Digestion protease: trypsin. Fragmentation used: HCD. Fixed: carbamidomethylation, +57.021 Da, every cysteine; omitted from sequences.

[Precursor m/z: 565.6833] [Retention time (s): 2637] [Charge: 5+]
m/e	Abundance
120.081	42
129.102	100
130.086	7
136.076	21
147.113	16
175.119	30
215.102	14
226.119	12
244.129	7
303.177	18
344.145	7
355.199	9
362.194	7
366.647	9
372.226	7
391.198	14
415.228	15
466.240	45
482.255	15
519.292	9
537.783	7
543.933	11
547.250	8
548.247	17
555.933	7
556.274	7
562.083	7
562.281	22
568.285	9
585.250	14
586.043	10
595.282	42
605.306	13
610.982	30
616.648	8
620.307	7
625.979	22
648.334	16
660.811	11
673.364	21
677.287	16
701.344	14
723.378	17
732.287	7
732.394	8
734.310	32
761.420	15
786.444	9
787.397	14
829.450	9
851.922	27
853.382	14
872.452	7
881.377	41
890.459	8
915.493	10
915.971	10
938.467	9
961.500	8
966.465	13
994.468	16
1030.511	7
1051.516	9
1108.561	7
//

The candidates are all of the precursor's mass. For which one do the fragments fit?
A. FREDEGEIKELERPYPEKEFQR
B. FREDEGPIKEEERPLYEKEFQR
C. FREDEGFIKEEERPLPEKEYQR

Which one? C, FREDEGFIKEEERPLPEKEYQR. b and y ions that find a matching peak: 5 for A, 6 for B and 22 for C.

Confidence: confident, 99%
Peak identities:
120.081	F immonium
136.076	Y immonium
175.119	y1+
303.177	y2+
355.199	internal PEK
362.194	y5++
466.240	y3+
482.255	y11+++
548.247	b4+
555.933	b13+++
562.083	prec-H2O^5
562.281	prec-NH3^5
568.285	y13+++
595.282	y4+
610.982	y14+++
625.979	b15+++
677.287	b5+
701.344	b17+++
723.378	y5+
734.310	b6+
787.397	y12++
851.922	y13++
853.382	a7+
881.377	b7+
915.971	y14++
938.467	b15++
966.465	a8+
994.468	b8+
1051.516	b17++